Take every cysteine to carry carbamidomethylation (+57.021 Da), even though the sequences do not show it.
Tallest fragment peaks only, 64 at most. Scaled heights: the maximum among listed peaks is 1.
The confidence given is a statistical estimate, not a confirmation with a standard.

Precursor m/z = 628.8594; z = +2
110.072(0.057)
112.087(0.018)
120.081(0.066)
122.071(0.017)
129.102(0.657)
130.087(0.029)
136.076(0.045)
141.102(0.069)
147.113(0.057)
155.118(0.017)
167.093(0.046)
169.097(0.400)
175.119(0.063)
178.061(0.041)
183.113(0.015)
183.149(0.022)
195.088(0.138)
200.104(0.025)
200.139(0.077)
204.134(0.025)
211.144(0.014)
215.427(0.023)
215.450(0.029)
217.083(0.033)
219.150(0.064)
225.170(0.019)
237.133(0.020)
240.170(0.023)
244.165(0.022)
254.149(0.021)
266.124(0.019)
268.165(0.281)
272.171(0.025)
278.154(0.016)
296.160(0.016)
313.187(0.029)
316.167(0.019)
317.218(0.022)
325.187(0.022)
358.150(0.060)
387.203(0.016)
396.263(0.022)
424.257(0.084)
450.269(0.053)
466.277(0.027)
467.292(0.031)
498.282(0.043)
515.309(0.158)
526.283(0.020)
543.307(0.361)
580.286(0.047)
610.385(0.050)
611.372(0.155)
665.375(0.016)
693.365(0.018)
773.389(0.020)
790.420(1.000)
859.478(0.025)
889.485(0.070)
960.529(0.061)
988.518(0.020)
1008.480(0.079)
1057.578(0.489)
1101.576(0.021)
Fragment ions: 175.119 (y1 +R), 580.286 (y5), 693.365 (y6 +L), 790.420 (y7 +P), 889.485 (y8 +V), 960.529 (y9 +A), 1057.578 (y10 +P), 200.139 (b2 +AK), 467.292 (b5 +PAV), 773.389 (y7-NH3), 387.203 (y7-NH3 2+), 183.113 (b2-NH3), 450.269 (b5-NH3), 268.165 (int(PAV)), 396.263 (int(KPAV)), 112.087 (R-NH3 immonium), 136.076 (Y immonium)
What it could be:
1. AKPAVPLGANYR (confident)
Theoretical neutral mass: 1255.7037 Da
Error: +0.4 ppm
Bonds covered: 7 of 11
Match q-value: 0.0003
Residues whose order the peaks leave open: A1-K2, G8-Y11

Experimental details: Source species: Brachypodium distachyon. Sample details: material: leaf; health: healthy; extract: co-immunoprecipitation eluate, in-gel trypsin digest. Cleaved with trypsin. Data were collected on Q Exactive HF. Processing: isotope clusters collapsed and converted to charge 1; other peaks left as measured.